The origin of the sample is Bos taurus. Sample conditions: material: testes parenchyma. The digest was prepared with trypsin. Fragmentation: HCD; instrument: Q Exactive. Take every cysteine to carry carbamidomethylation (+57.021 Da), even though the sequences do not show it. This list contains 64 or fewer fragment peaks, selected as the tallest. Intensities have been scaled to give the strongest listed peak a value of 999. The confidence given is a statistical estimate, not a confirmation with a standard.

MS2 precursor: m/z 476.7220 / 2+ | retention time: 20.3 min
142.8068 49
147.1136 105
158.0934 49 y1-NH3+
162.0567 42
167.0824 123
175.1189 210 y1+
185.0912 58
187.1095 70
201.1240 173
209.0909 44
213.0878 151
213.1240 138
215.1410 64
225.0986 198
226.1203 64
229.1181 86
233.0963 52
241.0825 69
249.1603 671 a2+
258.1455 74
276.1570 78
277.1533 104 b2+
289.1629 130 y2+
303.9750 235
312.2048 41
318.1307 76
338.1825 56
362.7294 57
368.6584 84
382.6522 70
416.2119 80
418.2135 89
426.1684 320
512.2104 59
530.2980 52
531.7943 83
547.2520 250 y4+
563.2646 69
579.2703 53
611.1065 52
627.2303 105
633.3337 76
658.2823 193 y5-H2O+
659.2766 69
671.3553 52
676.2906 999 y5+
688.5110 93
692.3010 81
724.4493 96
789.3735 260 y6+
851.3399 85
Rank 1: YLEEENR
Confidence: 0.95
Other candidates: none
Mods: none
Elemental formula: C40H61N11O16
Monoisotopic mass: 951.4298 Da
Matched intensity: 43%
Cleavages seen: 5 of 6
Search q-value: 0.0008
Precursor neutral mass: 951.429 Da
Stretches of unproven order: none